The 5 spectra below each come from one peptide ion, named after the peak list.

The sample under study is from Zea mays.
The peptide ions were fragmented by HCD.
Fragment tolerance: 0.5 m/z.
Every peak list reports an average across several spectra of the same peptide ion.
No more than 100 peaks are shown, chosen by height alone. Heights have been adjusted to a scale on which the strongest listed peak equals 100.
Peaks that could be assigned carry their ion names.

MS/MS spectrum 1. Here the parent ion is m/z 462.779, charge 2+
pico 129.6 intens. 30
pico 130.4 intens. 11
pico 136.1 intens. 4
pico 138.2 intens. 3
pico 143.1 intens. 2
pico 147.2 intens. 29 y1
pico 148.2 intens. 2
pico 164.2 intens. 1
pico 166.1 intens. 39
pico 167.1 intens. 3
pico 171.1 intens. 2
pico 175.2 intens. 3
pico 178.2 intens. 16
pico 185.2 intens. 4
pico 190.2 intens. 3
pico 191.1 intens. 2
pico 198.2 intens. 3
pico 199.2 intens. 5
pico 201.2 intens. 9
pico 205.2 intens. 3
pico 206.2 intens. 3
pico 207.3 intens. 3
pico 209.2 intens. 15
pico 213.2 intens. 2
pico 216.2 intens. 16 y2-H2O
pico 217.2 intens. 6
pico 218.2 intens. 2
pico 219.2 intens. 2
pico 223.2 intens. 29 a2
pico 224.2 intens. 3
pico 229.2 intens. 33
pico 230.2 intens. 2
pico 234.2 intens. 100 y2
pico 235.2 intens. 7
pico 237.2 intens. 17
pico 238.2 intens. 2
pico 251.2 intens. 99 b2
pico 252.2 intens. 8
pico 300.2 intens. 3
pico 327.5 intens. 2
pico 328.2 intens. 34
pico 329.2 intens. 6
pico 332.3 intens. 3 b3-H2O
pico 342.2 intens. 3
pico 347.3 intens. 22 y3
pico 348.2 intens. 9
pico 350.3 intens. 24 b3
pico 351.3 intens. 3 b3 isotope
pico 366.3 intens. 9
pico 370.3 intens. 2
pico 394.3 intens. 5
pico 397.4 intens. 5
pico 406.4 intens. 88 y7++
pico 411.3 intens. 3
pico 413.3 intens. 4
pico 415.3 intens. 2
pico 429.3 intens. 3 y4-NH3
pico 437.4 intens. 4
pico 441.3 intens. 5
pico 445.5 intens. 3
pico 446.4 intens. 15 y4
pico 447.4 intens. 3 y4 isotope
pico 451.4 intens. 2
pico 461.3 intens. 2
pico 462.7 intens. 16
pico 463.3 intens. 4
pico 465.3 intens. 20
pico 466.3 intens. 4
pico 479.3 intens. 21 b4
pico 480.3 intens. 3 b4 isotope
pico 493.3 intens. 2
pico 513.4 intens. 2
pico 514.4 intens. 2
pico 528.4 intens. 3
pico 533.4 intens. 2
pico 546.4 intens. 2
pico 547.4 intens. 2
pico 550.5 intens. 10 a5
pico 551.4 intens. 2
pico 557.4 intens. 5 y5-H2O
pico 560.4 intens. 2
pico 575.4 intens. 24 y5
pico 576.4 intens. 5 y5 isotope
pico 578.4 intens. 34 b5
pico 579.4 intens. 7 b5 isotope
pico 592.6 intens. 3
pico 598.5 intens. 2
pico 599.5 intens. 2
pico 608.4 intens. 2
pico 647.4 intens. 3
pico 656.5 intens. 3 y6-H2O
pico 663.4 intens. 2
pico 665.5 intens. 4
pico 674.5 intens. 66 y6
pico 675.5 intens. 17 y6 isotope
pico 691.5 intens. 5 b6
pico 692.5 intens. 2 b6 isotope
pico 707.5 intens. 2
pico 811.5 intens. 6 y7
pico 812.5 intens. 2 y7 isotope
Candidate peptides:
#1 LHVEVISK - 99%
Formula: C42H73N11O12; Residues whose order the peaks leave open: none

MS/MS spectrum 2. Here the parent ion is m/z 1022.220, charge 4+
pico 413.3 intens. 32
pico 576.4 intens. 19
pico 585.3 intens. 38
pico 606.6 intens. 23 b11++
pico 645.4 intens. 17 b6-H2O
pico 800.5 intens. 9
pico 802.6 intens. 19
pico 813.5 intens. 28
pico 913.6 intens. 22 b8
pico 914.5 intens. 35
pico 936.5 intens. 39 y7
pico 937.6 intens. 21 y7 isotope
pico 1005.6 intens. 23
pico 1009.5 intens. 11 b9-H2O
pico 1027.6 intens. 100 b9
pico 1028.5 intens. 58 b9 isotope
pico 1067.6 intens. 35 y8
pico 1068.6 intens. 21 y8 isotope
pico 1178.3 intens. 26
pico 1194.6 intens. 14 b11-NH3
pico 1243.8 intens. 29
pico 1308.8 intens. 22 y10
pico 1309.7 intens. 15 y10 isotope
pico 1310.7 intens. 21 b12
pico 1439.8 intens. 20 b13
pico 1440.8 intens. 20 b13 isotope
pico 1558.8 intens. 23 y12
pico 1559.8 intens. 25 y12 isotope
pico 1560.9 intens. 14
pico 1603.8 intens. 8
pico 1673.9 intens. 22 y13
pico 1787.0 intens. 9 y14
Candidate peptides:
#1 LPGHEESYNPSVEYIPTQEEIDSYQLMYEEDRPK - 90%
Formula: C180H265N43O64S; Residues whose order the peaks leave open: L1-Y8, P10-S11, Y14-E20, S23-Y24, Q25-L26, Y28-K34

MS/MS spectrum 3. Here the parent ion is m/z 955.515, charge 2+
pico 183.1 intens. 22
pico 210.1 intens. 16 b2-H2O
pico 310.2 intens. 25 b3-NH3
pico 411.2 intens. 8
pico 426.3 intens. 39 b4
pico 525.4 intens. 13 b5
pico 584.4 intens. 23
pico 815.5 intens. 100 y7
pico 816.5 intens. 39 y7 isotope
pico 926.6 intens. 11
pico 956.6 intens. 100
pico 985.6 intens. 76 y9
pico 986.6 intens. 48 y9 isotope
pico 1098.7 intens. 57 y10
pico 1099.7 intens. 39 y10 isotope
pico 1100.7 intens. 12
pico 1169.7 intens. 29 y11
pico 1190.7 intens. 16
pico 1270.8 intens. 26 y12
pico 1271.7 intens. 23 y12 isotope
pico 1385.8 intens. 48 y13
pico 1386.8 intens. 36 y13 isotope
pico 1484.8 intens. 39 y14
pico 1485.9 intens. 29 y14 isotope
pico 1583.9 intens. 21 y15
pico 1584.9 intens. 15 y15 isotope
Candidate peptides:
#1 QVVVVDTALVAPSEETPR - 90%
Formula: C83H140N22O29; Residues whose order the peaks leave open: Q1-V3, V10-A11, P12-R18

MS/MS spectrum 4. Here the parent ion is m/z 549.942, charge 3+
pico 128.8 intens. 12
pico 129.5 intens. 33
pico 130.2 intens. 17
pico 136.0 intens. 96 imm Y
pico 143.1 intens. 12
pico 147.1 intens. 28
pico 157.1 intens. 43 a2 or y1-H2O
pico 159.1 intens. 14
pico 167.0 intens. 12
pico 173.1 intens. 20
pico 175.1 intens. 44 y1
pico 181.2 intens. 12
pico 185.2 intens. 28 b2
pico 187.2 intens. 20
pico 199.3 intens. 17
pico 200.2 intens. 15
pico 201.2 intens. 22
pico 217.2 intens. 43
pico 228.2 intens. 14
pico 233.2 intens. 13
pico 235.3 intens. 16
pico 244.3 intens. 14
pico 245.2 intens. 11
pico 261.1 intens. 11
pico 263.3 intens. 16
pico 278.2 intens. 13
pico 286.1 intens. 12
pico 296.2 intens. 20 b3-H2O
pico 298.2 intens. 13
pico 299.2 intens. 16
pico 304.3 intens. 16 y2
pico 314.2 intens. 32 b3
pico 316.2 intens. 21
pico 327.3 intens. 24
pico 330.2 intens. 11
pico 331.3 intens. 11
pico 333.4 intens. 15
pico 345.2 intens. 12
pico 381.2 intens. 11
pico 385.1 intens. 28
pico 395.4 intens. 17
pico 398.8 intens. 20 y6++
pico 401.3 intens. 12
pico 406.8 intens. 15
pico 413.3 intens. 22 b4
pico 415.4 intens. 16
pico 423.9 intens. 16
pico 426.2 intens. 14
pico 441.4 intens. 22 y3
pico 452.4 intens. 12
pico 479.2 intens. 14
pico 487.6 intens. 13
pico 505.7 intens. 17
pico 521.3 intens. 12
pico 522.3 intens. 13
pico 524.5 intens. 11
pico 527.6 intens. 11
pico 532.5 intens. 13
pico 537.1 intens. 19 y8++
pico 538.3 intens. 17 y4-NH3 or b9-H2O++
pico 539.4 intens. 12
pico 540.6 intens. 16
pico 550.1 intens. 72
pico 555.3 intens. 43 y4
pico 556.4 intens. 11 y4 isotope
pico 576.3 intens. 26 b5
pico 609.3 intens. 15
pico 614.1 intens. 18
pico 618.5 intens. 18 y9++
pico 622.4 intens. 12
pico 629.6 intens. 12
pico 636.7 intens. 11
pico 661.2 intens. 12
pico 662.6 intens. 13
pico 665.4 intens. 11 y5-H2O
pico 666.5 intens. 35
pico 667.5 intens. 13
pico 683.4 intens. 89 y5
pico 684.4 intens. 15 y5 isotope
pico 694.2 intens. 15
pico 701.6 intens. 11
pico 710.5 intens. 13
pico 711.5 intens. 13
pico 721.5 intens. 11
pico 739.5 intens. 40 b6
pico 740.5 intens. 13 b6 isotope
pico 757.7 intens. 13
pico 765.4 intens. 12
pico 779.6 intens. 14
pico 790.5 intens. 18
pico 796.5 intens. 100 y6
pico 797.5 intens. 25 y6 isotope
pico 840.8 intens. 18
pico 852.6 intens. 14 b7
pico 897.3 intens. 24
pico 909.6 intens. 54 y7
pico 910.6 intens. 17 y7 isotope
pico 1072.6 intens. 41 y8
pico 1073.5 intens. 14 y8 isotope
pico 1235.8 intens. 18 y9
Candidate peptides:
#1 PSEVYYILQNHER - 99%
Formula: C74H110N20O23; Residues whose order the peaks leave open: P1-S2

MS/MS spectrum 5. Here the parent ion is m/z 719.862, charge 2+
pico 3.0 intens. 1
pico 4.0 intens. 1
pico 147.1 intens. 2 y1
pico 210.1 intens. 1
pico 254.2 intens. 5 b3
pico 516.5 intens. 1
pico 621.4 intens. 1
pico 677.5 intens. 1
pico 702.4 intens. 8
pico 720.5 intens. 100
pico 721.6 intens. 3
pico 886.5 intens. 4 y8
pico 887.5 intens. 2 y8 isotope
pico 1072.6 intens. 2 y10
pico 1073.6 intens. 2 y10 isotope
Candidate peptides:
#1 PGVLSVHEGN(+0.98)DVSK - 90%
Formula: C61H99N17O23; Residues whose order the peaks leave open: P1-V3, S5-V6, H7-S13